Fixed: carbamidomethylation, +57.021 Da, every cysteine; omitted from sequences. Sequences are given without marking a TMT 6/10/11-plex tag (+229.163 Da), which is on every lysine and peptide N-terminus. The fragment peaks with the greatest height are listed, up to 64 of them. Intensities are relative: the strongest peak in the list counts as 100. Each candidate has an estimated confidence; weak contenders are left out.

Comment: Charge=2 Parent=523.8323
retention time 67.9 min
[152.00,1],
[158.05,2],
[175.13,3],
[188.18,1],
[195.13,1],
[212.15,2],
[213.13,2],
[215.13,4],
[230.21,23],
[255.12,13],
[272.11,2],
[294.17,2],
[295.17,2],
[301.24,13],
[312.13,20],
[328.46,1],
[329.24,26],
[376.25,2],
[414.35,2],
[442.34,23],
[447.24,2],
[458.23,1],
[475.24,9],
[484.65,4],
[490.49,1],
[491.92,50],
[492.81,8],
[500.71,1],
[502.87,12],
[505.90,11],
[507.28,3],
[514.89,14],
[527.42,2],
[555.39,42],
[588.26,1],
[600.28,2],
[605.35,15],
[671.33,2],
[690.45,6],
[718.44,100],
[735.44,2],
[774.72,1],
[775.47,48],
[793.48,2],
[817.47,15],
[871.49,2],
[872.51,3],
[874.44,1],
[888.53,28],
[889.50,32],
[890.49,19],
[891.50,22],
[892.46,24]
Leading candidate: VYLLPGR [0.80]; or VYPLGLR [0.10]
Fragment annotation under the best match:
175.13 y1
215.13 y2-NH3
301.24 a1
312.13 y3-NH3
329.24 y3 or b1
442.34 y4
475.24 b2-NH3
514.89 precursor-H2O 2+
555.39 y5
605.35 b3
690.45 a4
718.44 y6
872.51 b6

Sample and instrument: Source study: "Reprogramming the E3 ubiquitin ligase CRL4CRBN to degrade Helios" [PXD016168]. In terms of species, the sample is from Homo sapiens. Recorded for this sample: run type: fraction series; strain: Jurkat; material: cells; health: T-cell acute lymphoblastic leukemia cell line; time: 4 hours; tmt channels: vehicle (DMSO) x3, ALV1 1 µM, ALV2 1 µM; fraction: 6. Proteins were subjected to digestion with trypsin. Fragment spectra were generated by CID and measured on Orbitrap Fusion Lumos. Fragment tolerance: 0.5 m/z.